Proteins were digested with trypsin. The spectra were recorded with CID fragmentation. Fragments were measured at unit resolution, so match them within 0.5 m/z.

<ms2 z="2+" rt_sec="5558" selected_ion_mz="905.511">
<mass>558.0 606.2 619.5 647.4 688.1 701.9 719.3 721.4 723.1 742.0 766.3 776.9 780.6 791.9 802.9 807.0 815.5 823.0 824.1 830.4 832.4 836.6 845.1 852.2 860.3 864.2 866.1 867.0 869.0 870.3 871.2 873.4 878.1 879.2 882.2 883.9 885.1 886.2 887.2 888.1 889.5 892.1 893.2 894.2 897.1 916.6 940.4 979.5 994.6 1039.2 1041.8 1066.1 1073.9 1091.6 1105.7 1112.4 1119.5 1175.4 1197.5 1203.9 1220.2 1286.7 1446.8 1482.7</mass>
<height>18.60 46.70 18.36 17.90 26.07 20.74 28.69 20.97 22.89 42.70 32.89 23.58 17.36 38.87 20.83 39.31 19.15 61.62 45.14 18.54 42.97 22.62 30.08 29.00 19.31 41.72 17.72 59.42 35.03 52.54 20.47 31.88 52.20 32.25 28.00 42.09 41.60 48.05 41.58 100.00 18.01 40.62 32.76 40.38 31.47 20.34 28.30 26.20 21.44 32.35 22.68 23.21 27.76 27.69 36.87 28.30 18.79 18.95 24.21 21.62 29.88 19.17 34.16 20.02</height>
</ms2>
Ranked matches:
1) LDVPIDLVLLLNQC[Carbamidomethyl]GK	0.90
Molecular formula: C81H140N20O24S; Theoretical neutral mass: 1809.0070 Da; Bond coverage: 6 of 15; Order not shown by the fragments: L1-V3, P4-L7, V8-L9, N12-Q13, C14-K16
Annotated peaks: 606.2 (y5+) | 719.3 (y6+) | 832.4 (y7+) | 1482.7 (y13+) | 742.0 (y13++) | 766.3 (b7+) | 1091.6 (b10+) | 1446.8 (b13+)